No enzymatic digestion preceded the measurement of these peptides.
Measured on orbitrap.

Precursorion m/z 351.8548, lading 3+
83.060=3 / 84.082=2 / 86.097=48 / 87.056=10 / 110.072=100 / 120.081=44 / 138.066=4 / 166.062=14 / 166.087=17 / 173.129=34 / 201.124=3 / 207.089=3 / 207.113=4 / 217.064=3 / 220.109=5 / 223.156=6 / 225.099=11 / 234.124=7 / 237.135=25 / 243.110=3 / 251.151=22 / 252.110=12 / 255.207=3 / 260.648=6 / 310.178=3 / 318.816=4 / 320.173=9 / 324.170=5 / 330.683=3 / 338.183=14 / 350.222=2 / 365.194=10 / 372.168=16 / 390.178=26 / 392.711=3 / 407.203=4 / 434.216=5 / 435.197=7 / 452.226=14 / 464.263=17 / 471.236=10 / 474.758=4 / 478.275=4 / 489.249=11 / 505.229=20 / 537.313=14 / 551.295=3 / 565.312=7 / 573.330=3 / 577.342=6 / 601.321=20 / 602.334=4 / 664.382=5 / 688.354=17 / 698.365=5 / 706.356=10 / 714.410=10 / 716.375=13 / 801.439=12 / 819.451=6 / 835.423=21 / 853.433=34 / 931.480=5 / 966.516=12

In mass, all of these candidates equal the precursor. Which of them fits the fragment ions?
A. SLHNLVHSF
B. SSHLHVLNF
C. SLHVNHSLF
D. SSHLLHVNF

A, which is SLHNLVHSF. The number of matched b and y ions is 13 for A, 2 for B, 8 for C and 3 for D.

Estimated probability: 99%
Assigned peaks: 86.10: immonium L/I, 87.06: immonium N, 110.07: immonium H, 120.08: immonium F, 166.09: y1, 173.13: a2, 201.12: b2, 207.09: internal HS-H2O, 223.16: internal LH-CO, 225.10: internal HS, 237.14: internal VH, 251.15: internal LH, 252.11: internal HN, 320.17: b3-H2O, 324.17: internal VHS, 338.18: b3, 350.22: internal LVH, 365.19: internal LHN, 372.17: y3-H2O, 390.18: y3, 392.71: b7-NH3^2+, 434.22: b4-H2O, 435.20: b4-NH3, 452.23: b4, 464.26: internal HNLV, 471.24: y4-H2O, 474.76: y8-H2O^2+, 478.28: internal LHNL, 489.25: y4, 537.31: a5, 565.31: b5, 602.33: y5, 664.38: b6, 698.37: y6-H2O, 716.38: y6, 801.44: b7, 835.42: y7-H2O, 853.43: y7, 966.52: y8